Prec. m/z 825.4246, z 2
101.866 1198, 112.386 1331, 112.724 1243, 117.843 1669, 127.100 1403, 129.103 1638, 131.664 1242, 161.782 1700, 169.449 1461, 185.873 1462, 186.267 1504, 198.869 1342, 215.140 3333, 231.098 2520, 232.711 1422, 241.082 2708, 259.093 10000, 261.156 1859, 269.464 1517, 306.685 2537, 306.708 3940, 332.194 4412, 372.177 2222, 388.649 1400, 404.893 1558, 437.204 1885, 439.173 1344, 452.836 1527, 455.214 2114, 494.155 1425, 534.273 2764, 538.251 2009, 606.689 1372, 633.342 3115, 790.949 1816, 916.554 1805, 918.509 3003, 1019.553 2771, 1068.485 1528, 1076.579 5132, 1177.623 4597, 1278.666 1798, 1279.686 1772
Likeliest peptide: EELTTGTATIVCVANK (99%)
Modifications: none | Formula: C69H120N18O26S | Calculated monoisotopic mass: 1648.8342 Da | Precursor error: +0.3 ppm | Explained intensity: 55% | Bonds covered: 10 of 15 | Neutral mass: 1648.835 Da
Fragment matches: 129.103 y1-H2O, 215.140 internal LT, 231.098 a2, 241.082 b2-H2O, 259.093 b2, 261.156 y2, 332.194 y3, 372.177 b3, 455.214 b4-H2O, 534.273 y5, 633.342 y6, 918.509 y9, 1019.553 y10, 1076.579 y11, 1177.623 y12, 1278.666 y13

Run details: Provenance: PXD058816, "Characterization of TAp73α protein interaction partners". The sample comes from Homo sapiens. Sample conditions: strain: SaOS-2; material: cells; genotype: TAp73α overexpression; extract: anti-p73 co-immunoprecipitation eluate. Peptides were produced with trypsin as the protease. The instrument was Q Exactive HF, and the fragmentation method was HCD.